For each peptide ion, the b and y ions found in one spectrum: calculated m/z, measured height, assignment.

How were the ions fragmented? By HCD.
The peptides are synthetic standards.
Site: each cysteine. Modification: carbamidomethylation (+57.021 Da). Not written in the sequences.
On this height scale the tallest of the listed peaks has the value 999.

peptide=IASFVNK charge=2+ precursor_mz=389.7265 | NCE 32
peak 147.113 189 [y1+] | peak 185.128 370 [b2+] | peak 254.150 24 [y4++] | peak 261.156 999 [y2+] |
peak 272.160 24 [b3+] | peak 360.224 447 [y3+] | peak 507.293 141 [y4+] | peak 594.325 605 [y5+] |
peak 665.362 663 [y6+]

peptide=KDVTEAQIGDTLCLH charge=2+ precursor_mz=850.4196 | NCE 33
peak 156.077 999 [y1+] | peak 244.129 93 [b2+] | peak 269.161 178 [y2+] | peak 343.198 73 [b3+] |
peak 429.191 75 [y3+] | peak 573.288 61 [b5+] | peak 772.384 69 [b7+] | peak 815.372 133 [y7+] |
peak 885.468 67 [b8+] | peak 928.456 69 [y8+] | peak 1357.642 49 [y12+]

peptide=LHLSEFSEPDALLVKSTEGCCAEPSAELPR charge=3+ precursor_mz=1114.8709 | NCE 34
peak 175.119 53 [y1+] | peak 251.150 999 [b2+] | peak 272.172 118 [y2+] | peak 364.234 389 [b3+] |
peak 385.256 128 [y3+] | peak 451.266 40 [b4+] | peak 514.298 34 [y4+] | peak 578.269 13 [b10++] |
peak 580.309 86 [b5+] | peak 585.336 28 [y5+] | peak 613.788 37 [b11++] | peak 670.330 19 [b12++] |
peak 672.367 18 [y6+] | peak 727.377 82 [b6+] | peak 769.420 457 [y7+] | peak 814.409 29 [b7+] |
peak 896.404 69 [y16++] | peak 898.463 83 [y8+] | peak 943.452 131 [b8+] | peak 969.500 59 [y9+] |
peak 1002.480 15 [y18++] | peak 1094.541 24 [y20++] | peak 1129.531 63 [y10+] | peak 1155.532 36 [b10+] |
peak 1200.580 63 [y22++] | peak 1226.569 66 [b11+] | peak 1289.561 41 [y11+] | peak 1308.618 17 [y24++] |
peak 1339.653 66 [b12+] | peak 1346.583 130 [y12+] | peak 1452.737 29 [b13+] | peak 1475.625 72 [y13+] |
peak 1551.805 25 [b14+] | peak 1576.673 74 [y14+] | peak 1663.705 153 [y15+] | peak 1791.800 92 [y16+] |
peak 1890.868 35 [y17+]

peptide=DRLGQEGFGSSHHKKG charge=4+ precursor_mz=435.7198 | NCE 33
peak 204.134 249 [y2+] | peak 272.135 275 [b2+] | peak 285.653 50 [b5++] | peak 303.677 39 [y5++] |
peak 328.839 48 [y9+++] | peak 332.229 120 [y3+] | peak 347.193 82 [y6++] | peak 350.175 50 [b6++] |
peak 385.219 136 [b3+] | peak 390.709 111 [y7++] | peak 419.220 999 [y8++] | peak 442.241 469 [b4+] |
peak 469.288 129 [y4+] | peak 492.754 395 [y9++] | peak 521.265 599 [y10++] | peak 570.299 519 [b5+] |
peak 585.786 155 [y11++] | peak 606.347 34 [y5+] | peak 693.379 63 [y6+] | peak 699.342 86 [b6+] |
peak 756.363 119 [b7+] | peak 780.411 40 [y7+] | peak 837.433 116 [y8+]

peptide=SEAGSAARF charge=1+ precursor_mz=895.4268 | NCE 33
peak 217.082 118 [b2+] | peak 345.140 84 [b4+] | peak 464.262 81 [y4+] | peak 503.210 112 [b6+] |
peak 679.352 999 [y7+] | peak 730.348 405 [b8+]

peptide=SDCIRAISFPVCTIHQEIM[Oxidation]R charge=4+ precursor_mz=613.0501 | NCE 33
peak 175.119 317 [y1+] | peak 203.066 216 [b2+] | peak 316.645 107 [b5++] | peak 352.163 150 [b6++] |
peak 363.097 71 [b3+] | peak 415.203 210 [y6++] | peak 435.238 122 [y3+] | peak 452.221 74 [b8++] |
peak 467.232 417 [y11+++] | peak 516.255 60 [y12+++] | peak 564.281 163 [y4+] | peak 602.284 501 [y9++] |
peak 632.282 113 [b5+] | peak 651.818 222 [y10++] | peak 692.340 268 [y5+] | peak 696.368 143 [y17+++] |
peak 700.345 999 [y11++] | peak 703.319 301 [b6+] | peak 749.711 174 [y18+++] | peak 816.403 187 [b7+] |
peak 817.395 185 [y13++] | peak 829.398 315 [y6+] | peak 903.435 589 [b8+] | peak 1043.530 118 [y8+] |
peak 1050.504 331 [b9+] | peak 1203.561 107 [y9+]